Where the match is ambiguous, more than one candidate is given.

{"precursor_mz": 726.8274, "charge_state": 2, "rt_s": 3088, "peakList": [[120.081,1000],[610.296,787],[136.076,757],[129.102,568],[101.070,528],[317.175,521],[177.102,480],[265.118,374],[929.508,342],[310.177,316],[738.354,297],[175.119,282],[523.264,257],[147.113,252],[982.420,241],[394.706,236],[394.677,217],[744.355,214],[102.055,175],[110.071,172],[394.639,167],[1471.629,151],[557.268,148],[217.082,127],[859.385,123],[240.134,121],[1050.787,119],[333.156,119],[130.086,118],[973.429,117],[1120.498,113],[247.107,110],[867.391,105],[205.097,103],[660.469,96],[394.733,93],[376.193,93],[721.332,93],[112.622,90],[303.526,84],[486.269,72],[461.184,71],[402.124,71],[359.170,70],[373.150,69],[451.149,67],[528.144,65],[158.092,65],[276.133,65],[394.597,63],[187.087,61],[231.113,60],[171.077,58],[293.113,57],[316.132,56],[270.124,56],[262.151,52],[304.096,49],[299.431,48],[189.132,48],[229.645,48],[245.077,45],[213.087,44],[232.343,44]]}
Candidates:
- GFQFNDGDYVYK [very strong, 99%]
Chemical formula: C68H89N15O21
Bonds covered: 7 of 11
Neutral mass: 1451.640 Da
Residues the ladder does not order: G1-F2, G7-V10
Ions assigned:
y1: 147.113
y2: 310.177
y6: 744.355
y7: 859.385
y8: 973.429
y9: 1120.498
b2: 205.097
b3: 333.156
y1-H2O: 129.102
y1-NH3: 130.086
b2-H2O: 187.087
b3-NH3: 316.132
a2: 177.102
internal NDGD: 402.124
internal DGDY: 451.149
immonium Q: 101.070
immonium F: 120.081
immonium Y: 136.076

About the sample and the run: Taxon: Schistosoma mansoni. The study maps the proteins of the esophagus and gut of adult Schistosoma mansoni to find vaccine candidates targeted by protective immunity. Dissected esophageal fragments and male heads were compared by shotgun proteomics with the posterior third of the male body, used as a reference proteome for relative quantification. Conditions of this sample: material: esophageal fragment; time: adult, 45 days after mouse infection. Enzymatic digestion was performed using trypsin.